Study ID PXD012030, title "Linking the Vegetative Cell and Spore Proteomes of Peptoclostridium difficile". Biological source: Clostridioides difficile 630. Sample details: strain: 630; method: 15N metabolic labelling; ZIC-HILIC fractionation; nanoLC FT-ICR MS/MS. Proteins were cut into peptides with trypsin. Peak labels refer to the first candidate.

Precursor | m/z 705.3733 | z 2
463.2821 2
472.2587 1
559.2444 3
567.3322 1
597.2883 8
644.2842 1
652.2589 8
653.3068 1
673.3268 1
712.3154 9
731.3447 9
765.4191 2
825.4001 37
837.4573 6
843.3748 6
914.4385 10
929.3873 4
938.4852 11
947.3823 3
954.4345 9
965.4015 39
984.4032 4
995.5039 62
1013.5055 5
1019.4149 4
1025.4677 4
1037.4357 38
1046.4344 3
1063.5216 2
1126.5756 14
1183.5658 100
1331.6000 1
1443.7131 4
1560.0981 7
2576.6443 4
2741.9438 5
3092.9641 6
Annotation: 597.2883 -> y5; 712.3154 -> y6 +D; 825.4001 -> y7 +I; 938.4852 -> y8 +I; 995.5039 -> y9 +G; 1183.5658 -> y11 +GM; 472.2587 -> b5; 567.3322 -> b6-H2O
Peptide matches:
  ILGMGIIDSEYAK [99%]
PTMs: none
Theoretical neutral mass: 1408.7272 Da
Precursor mass error: +3.4 ppm
Explained intensity: 53%
Bond coverage: 6 of 12
From protein: Multifunctional fusion protein (gcvTPA, Q186L1)
Protein's organism: Clostridioides difficile
Neutral mass: 1408.732 Da
Order not fixed by the main ion series: G3-M4, S9-K13